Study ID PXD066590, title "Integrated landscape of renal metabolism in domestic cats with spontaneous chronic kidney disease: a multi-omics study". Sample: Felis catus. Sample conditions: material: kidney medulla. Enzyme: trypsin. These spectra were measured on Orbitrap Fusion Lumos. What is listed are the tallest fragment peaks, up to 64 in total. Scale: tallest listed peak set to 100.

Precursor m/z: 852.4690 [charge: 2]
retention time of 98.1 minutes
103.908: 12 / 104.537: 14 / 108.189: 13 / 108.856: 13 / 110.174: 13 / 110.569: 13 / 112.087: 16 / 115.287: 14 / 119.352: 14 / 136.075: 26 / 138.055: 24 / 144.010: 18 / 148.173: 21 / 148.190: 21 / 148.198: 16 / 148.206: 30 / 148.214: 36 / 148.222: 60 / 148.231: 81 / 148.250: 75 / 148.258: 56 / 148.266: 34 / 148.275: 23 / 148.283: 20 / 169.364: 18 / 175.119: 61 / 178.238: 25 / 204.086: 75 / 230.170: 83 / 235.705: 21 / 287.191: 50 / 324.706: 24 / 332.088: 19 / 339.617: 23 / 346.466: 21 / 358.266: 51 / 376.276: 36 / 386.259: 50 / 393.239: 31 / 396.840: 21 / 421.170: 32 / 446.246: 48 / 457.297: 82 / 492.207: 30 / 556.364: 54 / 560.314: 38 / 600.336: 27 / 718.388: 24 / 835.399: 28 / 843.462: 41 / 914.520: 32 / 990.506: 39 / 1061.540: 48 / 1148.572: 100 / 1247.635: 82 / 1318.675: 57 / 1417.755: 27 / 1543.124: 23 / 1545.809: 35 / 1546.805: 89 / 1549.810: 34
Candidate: [TMT6plex]-GVAVSAAEC[Carbamidomethyl]TALGLR [confident]
PTMs: a TMT 6/10/11-plex tag on the N-terminus and carbamidomethylation on C9 | Molecular formula: C69[13C]4H127N20[15N]O23S | Monoisotopic mass: 1702.9239 Da | Precursor mass error: -0.3 ppm | Bonds covered: 8 of 14 | Species: Felis catus | Neutral mass: 1702.923 Da
Fragment ions: y1 at 175.119 | y9 at 990.506 | y10 at 1061.540 | y11 at 1148.572 | y12 at 1247.635 | y13 at 1318.675 | y14 at 1417.755 | b1 at 287.191 | b2 at 386.259 | b3 at 457.297 | b4 at 556.364 | b8 at 914.520 | a2 at 358.266 | parent-H2O++ at 843.462 | immonium R-NH3 at 112.087 | intact tag at 230.170